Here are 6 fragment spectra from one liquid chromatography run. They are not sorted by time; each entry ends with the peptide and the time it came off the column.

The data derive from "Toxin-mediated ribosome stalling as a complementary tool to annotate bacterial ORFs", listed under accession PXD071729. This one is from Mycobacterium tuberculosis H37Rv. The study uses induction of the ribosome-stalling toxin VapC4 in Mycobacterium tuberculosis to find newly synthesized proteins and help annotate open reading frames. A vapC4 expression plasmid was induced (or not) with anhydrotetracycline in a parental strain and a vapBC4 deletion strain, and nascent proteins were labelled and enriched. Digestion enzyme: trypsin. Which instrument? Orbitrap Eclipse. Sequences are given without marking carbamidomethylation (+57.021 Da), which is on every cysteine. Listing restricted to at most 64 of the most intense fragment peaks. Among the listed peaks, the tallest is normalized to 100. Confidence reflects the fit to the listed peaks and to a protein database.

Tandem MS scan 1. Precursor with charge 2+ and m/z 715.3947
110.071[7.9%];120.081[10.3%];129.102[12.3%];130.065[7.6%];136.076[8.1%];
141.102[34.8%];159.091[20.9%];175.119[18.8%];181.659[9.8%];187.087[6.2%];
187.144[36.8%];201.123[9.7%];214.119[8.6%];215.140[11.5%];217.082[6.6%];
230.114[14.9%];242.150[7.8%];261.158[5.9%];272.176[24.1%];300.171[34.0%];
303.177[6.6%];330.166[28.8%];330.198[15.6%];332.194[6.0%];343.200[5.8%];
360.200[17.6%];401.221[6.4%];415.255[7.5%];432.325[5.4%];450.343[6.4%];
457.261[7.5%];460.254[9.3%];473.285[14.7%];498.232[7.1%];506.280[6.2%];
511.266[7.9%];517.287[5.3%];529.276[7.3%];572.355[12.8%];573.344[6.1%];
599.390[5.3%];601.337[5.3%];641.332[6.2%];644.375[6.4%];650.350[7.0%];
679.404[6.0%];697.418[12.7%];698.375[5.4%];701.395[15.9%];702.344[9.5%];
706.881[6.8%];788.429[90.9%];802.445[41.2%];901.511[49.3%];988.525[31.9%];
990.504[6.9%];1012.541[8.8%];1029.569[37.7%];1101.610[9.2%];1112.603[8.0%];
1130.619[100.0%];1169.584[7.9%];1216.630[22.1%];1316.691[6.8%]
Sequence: IWTQISEVLGQR
Estimated confidence: firm, 99%
Identified fragments: [(175.119, "y1 +R"), (303.177, "y2 +Q"), (360.200, "y3 +G"), (473.285, "y4 +L"), (572.355, "y5 +V"), (701.395, "y6 +E"), (788.429, "y7 +S"), (901.511, "y8 +I"), (1029.569, "y9 +Q"), (1130.619, "y10 +T"), (1316.691, "y11 +W"), (300.171, "b2 +IW"), (401.221, "b3 +T"), (529.276, "b4 +Q"), (1012.541, "y9-NH3"), (506.280, "y9-H2O++"), (1112.603, "y10-H2O"), (511.266, "b4-H2O"), (272.176, "a2"), (706.881, "parent-NH3++"), (201.123, "internal IS"), (217.082, "internal SE"), (230.114, "internal TQ"), (242.150, "internal QI"), (343.200, "internal TQI"), (159.091, "imm W")]
Likely co-fragmented peptide: TLDLWSAALQANK/2 at m/z 715.89, with b2 215.140, y2 261.158, b3 330.166, y3 332.194, y4 460.254, y6 644.375, y8 802.445, y9 988.525, y10 1101.610, y11 1216.630
RT: 119.3 min

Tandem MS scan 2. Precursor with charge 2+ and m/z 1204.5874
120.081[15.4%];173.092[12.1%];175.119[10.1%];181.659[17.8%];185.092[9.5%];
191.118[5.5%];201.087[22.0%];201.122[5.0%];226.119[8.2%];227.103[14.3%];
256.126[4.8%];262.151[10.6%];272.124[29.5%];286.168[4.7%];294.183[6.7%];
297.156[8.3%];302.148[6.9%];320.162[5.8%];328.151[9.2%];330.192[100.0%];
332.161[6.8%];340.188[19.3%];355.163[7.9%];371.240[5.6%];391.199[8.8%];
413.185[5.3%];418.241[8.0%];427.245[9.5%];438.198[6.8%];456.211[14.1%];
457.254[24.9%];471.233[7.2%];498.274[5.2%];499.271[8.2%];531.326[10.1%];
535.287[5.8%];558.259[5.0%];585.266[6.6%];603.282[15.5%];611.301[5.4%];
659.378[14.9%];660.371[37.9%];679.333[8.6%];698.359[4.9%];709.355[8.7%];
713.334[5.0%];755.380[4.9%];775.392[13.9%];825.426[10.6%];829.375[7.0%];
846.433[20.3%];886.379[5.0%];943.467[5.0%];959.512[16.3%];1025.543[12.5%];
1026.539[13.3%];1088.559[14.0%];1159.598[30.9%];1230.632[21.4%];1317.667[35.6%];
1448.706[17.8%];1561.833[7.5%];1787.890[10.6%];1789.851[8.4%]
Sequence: AEAFTTPELMSAAEIADELGVSR
Estimated confidence: firm, 99%
Identified fragments: [(175.119, "y1 +R"), (262.151, "y2 +S"), (418.241, "y4 +GV"), (531.326, "y5 +L"), (660.371, "y6 +E"), (775.392, "y7 +D"), (846.433, "y8 +A"), (959.512, "y9 +I"), (1088.559, "y10 +E"), (1159.598, "y11 +A"), (1230.632, "y12 +A"), (1317.667, "y13 +S"), (1448.706, "y14 +M"), (1787.890, "y17 +PEL"), (201.087, "b2 +AE"), (272.124, "b3 +A"), (603.282, "b6-H2O"), (829.375, "b8-H2O"), (173.092, "a2"), (227.103, "internal PE"), (302.148, "internal AFT-H2O"), (320.162, "internal AFT"), (328.151, "internal TPE"), (340.188, "internal PEL"), (558.259, "internal PELMS"), (120.081, "imm F")]
RT: 128.9 min

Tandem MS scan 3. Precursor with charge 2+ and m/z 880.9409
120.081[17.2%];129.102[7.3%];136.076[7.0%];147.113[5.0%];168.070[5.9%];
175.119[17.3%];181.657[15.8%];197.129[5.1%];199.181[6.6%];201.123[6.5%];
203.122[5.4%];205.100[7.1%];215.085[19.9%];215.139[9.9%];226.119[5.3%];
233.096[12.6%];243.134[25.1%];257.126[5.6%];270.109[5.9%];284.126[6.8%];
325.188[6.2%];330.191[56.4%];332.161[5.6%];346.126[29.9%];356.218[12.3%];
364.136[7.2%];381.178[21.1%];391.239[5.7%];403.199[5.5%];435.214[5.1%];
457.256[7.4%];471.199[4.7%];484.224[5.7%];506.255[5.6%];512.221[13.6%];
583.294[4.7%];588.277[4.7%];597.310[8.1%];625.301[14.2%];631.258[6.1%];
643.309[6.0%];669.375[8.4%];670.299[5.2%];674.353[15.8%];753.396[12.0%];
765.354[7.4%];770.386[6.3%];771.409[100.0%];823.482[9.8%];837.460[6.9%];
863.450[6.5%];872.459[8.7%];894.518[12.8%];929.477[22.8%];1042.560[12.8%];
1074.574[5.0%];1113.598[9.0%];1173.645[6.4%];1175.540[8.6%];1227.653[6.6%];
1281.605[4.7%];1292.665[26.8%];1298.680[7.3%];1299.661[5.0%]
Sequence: MTMVANALGTPPADMIK
Estimated confidence: firm, 99%
Identified fragments: [(147.113, "y1 +K"), (391.239, "y3 +MI"), (674.353, "y6 +PAD"), (771.409, "y7 +P"), (872.459, "y8 +T"), (929.477, "y9 +G"), (1042.560, "y10 +L"), (1113.598, "y11 +A"), (1227.653, "y12 +N"), (1298.680, "y13 +A"), (233.096, "b2 +MT"), (364.136, "b3 +M"), (129.102, "y1-H2O"), (753.396, "y7-H2O"), (215.085, "b2-H2O"), (346.126, "b3-H2O"), (631.258, "b6-NH3"), (205.100, "a2"), (257.126, "internal ANA"), (284.126, "internal PAD"), (381.178, "internal PPAD"), (403.199, "internal TMVA"), (512.221, "internal PPADM"), (625.301, "internal PPADMI")]
RT: 109.9 min

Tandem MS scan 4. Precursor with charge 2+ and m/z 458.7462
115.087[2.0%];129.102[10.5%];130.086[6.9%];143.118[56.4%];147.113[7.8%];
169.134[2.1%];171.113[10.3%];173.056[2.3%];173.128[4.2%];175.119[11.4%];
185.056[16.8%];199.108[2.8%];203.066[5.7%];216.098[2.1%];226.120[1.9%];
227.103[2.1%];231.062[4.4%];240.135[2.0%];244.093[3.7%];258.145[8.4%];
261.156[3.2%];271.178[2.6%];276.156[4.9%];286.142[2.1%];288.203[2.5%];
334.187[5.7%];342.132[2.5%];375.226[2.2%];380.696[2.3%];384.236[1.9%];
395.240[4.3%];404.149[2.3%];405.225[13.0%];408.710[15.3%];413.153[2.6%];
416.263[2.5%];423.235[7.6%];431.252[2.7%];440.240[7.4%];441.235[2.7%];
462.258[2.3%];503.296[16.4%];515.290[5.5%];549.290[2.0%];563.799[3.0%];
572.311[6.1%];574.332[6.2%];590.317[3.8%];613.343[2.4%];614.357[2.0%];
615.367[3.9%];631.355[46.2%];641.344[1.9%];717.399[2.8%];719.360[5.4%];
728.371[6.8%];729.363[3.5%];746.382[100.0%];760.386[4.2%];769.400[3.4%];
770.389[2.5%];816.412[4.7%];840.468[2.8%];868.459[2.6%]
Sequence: AVDGASQLR
Estimated confidence: firm, 99%
Identified fragments: [(175.119, "y1 +R"), (288.203, "y2 +L"), (416.263, "y3 +Q"), (503.296, "y4 +S"), (574.332, "y5 +A"), (631.355, "y6 +G"), (746.382, "y7 +D"), (171.113, "b2 +AV"), (286.142, "b3 +D"), (271.178, "y2-NH3"), (613.343, "y6-H2O"), (728.371, "y7-H2O"), (729.363, "y7-NH3"), (143.118, "a2"), (258.145, "a3"), (173.056, "internal DG"), (216.098, "internal SQ"), (244.093, "internal DGA")]
Likely co-fragmented peptide: DDNLRPNSSVEK/3 at m/z 458.56, with y1 147.113, b2 231.062, y2 276.156, y3 375.226, y4 462.258, y5 549.290, y7 760.386
RT: 31.4 min

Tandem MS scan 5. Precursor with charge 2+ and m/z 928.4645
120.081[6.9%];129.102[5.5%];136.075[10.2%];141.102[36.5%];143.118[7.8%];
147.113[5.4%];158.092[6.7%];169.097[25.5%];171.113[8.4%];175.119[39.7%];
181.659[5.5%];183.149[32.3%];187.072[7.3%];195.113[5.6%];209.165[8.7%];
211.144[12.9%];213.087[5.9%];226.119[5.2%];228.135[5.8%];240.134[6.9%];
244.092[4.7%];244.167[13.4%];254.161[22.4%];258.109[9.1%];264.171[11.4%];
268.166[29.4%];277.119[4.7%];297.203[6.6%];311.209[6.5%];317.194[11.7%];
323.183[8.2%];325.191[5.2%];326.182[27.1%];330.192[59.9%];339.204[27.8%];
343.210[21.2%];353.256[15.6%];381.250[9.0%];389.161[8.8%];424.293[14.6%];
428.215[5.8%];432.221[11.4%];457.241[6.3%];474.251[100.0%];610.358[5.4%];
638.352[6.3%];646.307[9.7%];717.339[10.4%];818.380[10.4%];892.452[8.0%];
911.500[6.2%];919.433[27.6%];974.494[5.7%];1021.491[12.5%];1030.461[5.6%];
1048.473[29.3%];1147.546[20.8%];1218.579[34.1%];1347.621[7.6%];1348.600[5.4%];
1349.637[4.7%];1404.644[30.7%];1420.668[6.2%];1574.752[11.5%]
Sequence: APIGLGEAVETTAGDMPAR
Estimated confidence: firm, 99%
Identified fragments: [(175.119, "y1 +R"), (343.210, "y3 +PA"), (474.251, "y4 +M"), (717.339, "y7 +AGD"), (818.380, "y8 +T"), (919.433, "y9 +T"), (1048.473, "y10 +E"), (1147.546, "y11 +V"), (1218.579, "y12 +A"), (1347.621, "y13 +E"), (1404.644, "y14 +G"), (1574.752, "y16 +GL"), (169.097, "b2 +AP"), (339.204, "b4 +IG"), (638.352, "b7 +LGE"), (158.092, "y1-NH3"), (326.182, "y3-NH3"), (1030.461, "y10-H2O"), (264.171, "b3-H2O"), (141.102, "a2"), (311.209, "a4"), (610.358, "a7"), (143.118, "internal IG-CO"), (171.113, "internal IG"), (183.149, "internal PI-CO"), (187.072, "internal GE"), (211.144, "internal PI"), (228.135, "internal GLG"), (244.092, "internal AGD"), (258.109, "internal GEA"), (268.166, "internal PIG"), (381.250, "internal PIGL")]
Likely co-fragmented peptide: GGGTYADNVEFVVDDAAR/2 at m/z 928.43, with y3 317.194, y4 432.221, y8 892.452, y9 1021.491, y12 1349.637, y13 1420.668
RT: 99.7 min

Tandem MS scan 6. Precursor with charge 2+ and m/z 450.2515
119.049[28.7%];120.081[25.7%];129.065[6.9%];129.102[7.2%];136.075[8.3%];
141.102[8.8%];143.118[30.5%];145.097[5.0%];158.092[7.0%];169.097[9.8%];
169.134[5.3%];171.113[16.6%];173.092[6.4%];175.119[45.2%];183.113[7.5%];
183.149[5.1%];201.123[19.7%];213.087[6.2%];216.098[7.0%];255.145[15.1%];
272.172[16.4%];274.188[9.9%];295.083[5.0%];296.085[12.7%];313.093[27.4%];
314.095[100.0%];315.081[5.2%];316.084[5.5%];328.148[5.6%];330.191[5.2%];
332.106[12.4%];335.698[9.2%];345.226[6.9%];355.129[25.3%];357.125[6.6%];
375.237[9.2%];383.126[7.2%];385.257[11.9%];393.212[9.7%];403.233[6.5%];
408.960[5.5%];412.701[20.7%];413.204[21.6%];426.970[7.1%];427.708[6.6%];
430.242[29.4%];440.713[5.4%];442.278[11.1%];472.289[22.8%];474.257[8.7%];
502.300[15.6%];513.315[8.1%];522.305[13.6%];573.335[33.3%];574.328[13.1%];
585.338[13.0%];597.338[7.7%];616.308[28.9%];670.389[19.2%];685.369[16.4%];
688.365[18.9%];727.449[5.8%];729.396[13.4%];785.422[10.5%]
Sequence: GLLGEPASR
Estimated confidence: firm, 98%
Identified fragments: [(175.119, "y1 +R"), (430.242, "y4 +PAS"), (616.308, "y6 +GE"), (729.396, "y7 +L"), (171.113, "b2 +GL"), (158.092, "y1-NH3"), (143.118, "a2")]
RT: 83.2 min